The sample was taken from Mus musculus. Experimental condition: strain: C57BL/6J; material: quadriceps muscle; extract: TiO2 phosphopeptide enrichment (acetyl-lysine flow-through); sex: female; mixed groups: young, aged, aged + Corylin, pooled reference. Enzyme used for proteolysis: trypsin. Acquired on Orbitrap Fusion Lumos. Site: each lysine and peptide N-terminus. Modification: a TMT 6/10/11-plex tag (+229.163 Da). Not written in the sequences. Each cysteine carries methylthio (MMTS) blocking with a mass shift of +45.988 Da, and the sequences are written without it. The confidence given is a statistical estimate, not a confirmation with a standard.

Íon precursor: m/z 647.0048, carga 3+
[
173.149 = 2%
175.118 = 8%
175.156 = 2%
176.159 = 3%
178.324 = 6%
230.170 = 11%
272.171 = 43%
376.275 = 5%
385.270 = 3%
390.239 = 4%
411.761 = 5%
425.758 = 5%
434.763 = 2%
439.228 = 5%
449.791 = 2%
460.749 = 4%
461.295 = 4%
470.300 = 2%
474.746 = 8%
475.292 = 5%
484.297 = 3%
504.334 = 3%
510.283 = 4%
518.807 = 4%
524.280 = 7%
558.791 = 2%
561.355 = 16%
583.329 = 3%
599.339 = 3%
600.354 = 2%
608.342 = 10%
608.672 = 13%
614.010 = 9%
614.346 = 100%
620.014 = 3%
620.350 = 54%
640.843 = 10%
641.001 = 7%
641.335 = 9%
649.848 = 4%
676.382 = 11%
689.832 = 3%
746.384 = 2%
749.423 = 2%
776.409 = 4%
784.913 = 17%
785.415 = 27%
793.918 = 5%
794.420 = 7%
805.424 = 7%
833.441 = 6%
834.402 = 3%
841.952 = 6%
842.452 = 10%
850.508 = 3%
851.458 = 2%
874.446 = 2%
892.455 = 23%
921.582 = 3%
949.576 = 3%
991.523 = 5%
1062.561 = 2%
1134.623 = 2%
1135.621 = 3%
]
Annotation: 805.424 y_5; 892.455 y_6; 991.523 y_7; 1062.561 y_8; 439.228 b_5²⁺; 474.746 b_6²⁺; 524.280 b_7²⁺; 874.446 y_6-H2O; 746.384 b_4-NH3; 390.239 b_5-H3PO4²⁺; 850.508 b_6-H3PO4; 425.758 b_6-H3PO4²⁺; 949.576 b_7-H3PO4; 475.292 b_7-H3PO4²⁺; 518.807 b_8-H3PO4²⁺; 558.791 b_8-H2O²⁺; 614.346 precursor-H3PO4³⁺; 641.001 precursor-H2O³⁺; 641.335 precursor-NH3³⁺; 230.170 whole tag
Top hit: S[Phospho]RPLNAVSQDGKE (moderate, 80%)